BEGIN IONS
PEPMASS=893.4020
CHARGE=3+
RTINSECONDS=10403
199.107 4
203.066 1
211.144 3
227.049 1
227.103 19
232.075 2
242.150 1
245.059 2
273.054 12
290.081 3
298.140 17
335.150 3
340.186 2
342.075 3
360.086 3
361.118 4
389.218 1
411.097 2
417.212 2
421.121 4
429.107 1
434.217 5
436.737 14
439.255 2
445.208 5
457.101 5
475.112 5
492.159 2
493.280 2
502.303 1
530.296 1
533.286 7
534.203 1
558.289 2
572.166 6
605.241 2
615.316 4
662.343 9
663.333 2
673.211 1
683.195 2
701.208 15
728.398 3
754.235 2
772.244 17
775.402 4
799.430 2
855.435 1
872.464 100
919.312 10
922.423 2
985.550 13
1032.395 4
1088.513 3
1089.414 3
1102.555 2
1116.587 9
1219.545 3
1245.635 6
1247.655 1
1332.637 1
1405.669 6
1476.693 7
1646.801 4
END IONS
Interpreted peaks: y7 872.464, internal PE 227.103, b7 772.244, internal PEA 298.140, b6 701.208, y7^2 436.737, y8 985.550, b2 273.054, b8 919.312, y9 1116.587, y4 533.286, y12 1476.693, y11 1405.669, b5 572.166, y10 1245.635, y3 434.217, b4-18 457.101, b4 475.112, internal PEAF 445.208, internal AC[+57.0215]E 361.118, internal C[+57.0215]EM 421.121, b9 1032.395, y14 1646.801, internal PE-28 199.107, internal PEAFIG 615.316, internal IP 211.144, internal C[+57.0215]E 290.081, y2 335.150, b3 360.086, b3-18 342.075, b10 1089.414, internal PEAFI 558.289, internal PLEV 439.255, b6-18 683.195, internal AC[+57.0215]EM 492.159, a2 245.059, internal AC[+57.0215] 232.075, internal PLE 340.186, y19^2 1102.555, b7-18 754.235, y8^2 493.280, internal SD 203.066, internal C[+57.0215]EMI 534.203, y7-17 855.435, internal AFIG 389.218, internal GIA 242.150, a6 673.211
First choice: C[+39.9949]ESDPEAFIGIAC[+57.0215]EMIPLEVVC[+57.0215]R
P(correct): 0.75
Other possibilities: another sequence or form (confidence 0.25)
Neutral mass: 2677.184 Da

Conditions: The sample material stems from Nematostella vectensis. Eggs dejellied with cysteine; lysis in 8 M urea/ammonium bicarbonate, DTT/iodoacetamide, trypsin digestion, C18 StageTip desalting; nanoUHPLC 180-min gradient on 50 cm PepMap C18, Q Exactive Plus, data-dependent top-15 HCD. Enzyme used for proteolysis: trypsin. Fragmentation | HCD.